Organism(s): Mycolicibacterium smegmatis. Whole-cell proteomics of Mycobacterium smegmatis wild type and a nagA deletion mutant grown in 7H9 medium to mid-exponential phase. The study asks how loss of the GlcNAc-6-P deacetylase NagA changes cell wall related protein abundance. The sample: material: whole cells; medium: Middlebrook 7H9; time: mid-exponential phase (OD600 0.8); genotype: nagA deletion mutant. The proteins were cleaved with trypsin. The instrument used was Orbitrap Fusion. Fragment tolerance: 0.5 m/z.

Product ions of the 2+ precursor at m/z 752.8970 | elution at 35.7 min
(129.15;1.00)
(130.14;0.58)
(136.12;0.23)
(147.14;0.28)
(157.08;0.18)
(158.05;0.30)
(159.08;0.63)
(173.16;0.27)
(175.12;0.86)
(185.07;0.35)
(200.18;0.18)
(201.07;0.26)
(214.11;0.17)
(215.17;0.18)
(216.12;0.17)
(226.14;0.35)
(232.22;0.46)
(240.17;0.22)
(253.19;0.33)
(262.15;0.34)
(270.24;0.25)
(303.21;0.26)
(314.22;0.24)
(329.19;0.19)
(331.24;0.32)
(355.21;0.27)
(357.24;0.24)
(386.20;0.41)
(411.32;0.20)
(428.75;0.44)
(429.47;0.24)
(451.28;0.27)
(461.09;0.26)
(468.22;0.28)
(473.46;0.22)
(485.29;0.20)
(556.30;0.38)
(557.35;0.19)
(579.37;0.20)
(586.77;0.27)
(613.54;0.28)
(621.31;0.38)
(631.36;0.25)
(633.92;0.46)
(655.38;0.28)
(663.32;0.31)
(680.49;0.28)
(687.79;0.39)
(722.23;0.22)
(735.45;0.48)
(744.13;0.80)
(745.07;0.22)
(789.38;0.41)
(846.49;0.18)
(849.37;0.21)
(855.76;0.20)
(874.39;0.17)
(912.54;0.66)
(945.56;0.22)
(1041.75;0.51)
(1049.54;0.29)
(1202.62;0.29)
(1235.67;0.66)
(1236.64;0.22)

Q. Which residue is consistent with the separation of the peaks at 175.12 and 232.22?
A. Difference 57.10, in line with glycine (G) (residue mass 57.02).

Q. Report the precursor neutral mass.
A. The expression (m/z − 1.00728) × 2 evaluates to 1503.779 Da.

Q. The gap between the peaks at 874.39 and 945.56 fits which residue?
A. The peaks are 71.17 apart, matching alanine (A) with residue mass 71.04.

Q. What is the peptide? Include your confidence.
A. LRGEFISAAQEAGR, 99%

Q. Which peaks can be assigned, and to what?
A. {"175.12": "y1", "744.13": "precursor-H2O^2+", "1235.67": "y12", "232.22": "y2", "789.38": "y8", "253.19": "b2-NH3", "158.05": "y1-NH3", "1049.54": "y10", "1202.62": "b11", "303.21": "y3", "631.36": "y6", "270.24": "b2", "473.46": "b9^2+", "945.56": "b9", "1236.64": "y12 isotope", "215.17": "y2-NH3", "157.08": "y1-H2O", "846.49": "a8", "874.39": "b8", "214.11": "y2-H2O"}

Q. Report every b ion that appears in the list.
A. b2, b8, b9 and b11.